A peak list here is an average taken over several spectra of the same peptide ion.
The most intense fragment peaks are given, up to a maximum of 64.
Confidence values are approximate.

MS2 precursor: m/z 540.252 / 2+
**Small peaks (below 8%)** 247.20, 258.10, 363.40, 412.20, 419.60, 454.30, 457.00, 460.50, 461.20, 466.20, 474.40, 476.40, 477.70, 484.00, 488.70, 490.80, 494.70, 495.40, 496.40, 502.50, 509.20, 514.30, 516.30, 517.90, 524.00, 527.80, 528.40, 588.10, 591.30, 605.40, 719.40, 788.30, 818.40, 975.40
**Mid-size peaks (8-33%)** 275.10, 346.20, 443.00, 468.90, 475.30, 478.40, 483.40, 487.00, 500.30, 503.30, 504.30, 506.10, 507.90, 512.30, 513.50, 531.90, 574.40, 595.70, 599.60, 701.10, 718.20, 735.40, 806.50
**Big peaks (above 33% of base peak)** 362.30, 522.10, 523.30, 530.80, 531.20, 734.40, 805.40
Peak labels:
* 362.30 = y3 +SQK
* 475.30 = y4 +I
* 574.40 = y5 +V
* 734.40 = y6 +C[Carbamidomethyl]
* 805.40 = y7 +A
* 483.40 = y8 2+ +C[Carbamidomethyl]
* 346.20 = b3 +NC[Carbamidomethyl]A
* 506.10 = b4 +C[Carbamidomethyl]
* 605.40 = b5 +V
* 718.20 = b6 +I
* 247.20 = a2
* 275.10 = b2 or y2
* 531.20 = prec-H2O 2+
* 363.40 = y3 isotope
* 476.40 = y4 isotope
* 735.40 = y6 isotope
* 806.50 = y7 isotope
Candidate: NC[Carbamidomethyl]AC[Carbamidomethyl]VISQK
Est. probability: 99%
PTMs: carbamidomethylation on C2 and carbamidomethylation on C4; Intensity explained: 48%; Backbone bonds with an ion: 6 of 8; Source protein: Probable proteasome subunit alpha type-1 (SPBC646.16, O94517); Position in protein: 44-52; Organism: Schizosaccharomyces pombe; Order not fixed by the main ion series: S7-K9

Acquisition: The sample comes from Schizosaccharomyces pombe. Fragmented by CID. Fragment tolerance: 0.5 m/z.